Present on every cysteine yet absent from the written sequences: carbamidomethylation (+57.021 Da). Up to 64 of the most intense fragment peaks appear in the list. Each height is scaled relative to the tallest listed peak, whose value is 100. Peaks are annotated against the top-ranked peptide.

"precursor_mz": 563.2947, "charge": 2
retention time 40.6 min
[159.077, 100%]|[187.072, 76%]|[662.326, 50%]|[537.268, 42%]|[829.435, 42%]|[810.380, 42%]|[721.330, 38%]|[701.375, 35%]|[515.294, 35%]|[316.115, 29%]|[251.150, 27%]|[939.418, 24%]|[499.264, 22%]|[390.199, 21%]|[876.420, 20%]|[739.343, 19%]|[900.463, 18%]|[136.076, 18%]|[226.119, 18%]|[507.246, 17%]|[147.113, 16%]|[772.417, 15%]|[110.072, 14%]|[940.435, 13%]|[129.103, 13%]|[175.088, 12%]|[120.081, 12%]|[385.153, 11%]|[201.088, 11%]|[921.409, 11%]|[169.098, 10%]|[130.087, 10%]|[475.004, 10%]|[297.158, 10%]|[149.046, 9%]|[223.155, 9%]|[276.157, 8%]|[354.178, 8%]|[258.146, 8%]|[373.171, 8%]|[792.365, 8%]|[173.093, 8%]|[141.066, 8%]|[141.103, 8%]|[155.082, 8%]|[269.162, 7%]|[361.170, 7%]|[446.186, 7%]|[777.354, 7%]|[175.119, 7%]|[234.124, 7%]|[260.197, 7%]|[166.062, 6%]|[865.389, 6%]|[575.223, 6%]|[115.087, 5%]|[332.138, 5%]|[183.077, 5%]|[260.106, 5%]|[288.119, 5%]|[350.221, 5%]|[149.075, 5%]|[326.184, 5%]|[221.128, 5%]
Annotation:
175.119 → y1
226.119 → b3
269.162 → a4
297.158 → b4
326.184 → a5
354.178 → b5
499.264 → y10^2+
515.294 → y5
701.375 → y6
772.417 → y7
829.435 → y8
900.463 → y9
Peptide: AGPAGAWPVGSR
Estimated probability: 99%
Molecular formula: C50H76N16O14; Matched intensity: 21%; Source protein: Ubiquitin thioesterase OTU1 (YOD1, Q5VVQ6); Precursor neutral mass: 1124.575 Da; Order not shown by the fragments: A1-G2, P8-S11
Likely also present: LHVDPENFR (2+), giving b2 251.150, b3 350.221, y5 662.326, y6 777.354, y7 876.420

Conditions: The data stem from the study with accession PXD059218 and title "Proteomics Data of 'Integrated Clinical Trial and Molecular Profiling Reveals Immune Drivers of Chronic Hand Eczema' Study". Organism(s): Homo sapiens. 4-mm lesional hand skin biopsies (or serum); trypsin digestion; label-free shotgun LC-MS/MS on an Orbitrap Exploris 480. Experimental condition: material: skin. Protease for the digest: trypsin. Instrument = Orbitrap Exploris 480; fragmentation = HCD.